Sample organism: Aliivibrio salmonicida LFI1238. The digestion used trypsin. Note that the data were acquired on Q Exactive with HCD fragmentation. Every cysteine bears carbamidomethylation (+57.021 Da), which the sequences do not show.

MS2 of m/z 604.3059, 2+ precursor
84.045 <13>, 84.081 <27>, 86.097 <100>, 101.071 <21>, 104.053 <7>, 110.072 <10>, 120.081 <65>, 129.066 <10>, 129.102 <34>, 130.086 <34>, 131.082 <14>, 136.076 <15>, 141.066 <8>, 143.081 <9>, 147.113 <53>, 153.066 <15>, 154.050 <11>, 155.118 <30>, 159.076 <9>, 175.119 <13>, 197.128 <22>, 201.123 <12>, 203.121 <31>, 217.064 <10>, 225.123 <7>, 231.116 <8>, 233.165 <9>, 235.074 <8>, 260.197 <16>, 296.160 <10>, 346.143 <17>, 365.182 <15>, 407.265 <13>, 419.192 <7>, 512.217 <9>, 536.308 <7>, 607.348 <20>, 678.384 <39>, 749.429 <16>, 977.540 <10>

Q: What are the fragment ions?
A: {"84.045": "a1", "84.081": "K-NH3 immonium", "86.097": "L/I immonium", "101.071": "Q immonium", "104.053": "M immonium", "120.081": "F immonium", "129.102": "y1-H2O", "130.086": "y1-NH3", "131.082": "internal-AS-CO", "141.066": "internal-AS-H2O", "143.081": "internal-AA", "147.113": "y1", "159.076": "internal-AS", "197.128": "a2", "217.064": "internal-SM(ox)-H2O", "225.123": "b2", "235.074": "internal-SM(ox)", "260.197": "y2", "296.160": "b3", "365.182": "b4-H2O", "407.265": "y3", "419.192": "internal-AAEF", "512.217": "b5-H2O", "536.308": "y4", "607.348": "y5", "678.384": "y6"}

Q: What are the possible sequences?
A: (pyro)-QLASM(ox)AAEFIK
Reliability: near certain

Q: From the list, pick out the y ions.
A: y1, y2, y3, y4, y5 and y6.

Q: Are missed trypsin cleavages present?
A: Zero missed sites.

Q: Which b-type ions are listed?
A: b2 and b3.